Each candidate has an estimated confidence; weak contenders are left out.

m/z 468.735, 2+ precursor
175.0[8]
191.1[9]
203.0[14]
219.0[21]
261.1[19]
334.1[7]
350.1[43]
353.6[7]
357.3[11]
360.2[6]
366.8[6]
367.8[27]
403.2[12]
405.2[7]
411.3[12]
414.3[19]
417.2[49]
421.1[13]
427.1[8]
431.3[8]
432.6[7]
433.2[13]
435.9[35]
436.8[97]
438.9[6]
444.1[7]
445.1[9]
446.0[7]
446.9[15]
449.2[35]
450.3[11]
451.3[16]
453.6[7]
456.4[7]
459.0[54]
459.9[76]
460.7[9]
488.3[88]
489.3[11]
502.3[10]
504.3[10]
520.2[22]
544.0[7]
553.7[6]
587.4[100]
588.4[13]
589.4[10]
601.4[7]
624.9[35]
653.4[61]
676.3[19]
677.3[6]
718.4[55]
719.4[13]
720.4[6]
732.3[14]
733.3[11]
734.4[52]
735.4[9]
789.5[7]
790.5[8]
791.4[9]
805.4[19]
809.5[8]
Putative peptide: MAM[+15.9949]VAGVNK (prob. 98%)
Modifications: oxidation on M3
Protein match: Chaperonin GroEL (groEL, A0A1M5YVS5)
Location: 13-21
Species: Butyrivibrio fibrisolvens
Residues whose order the peaks leave open: none
Labelled peaks: 587.4 is y6; 488.3 is y5; 459.9 is p-H2O²⁺; 734.4 is y7; 417.2 is y4; 350.1 is b3; 449.2 is b4; 367.8 is y7²⁺; 520.2 is b5; 261.1 is y2; 805.4 is y8; 676.3 is b7; 203.0 is b2; 588.4 is y6 iso1; 403.2 is y8²⁺; 489.3 is y5 iso1; 450.3 is b4 iso1; 502.3 is b5-H2O; 735.4 is y7 iso1; 175.0 is a2; 790.5 is b8; 431.3 is b4-H2O; 677.3 is b7 iso1; 360.2 is y3

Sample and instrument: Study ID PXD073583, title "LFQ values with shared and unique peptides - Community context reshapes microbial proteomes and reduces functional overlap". Proteolysis was carried out with trypsin. Fragmentation: CID. Expect fragment mass errors of up to 0.5 m/z.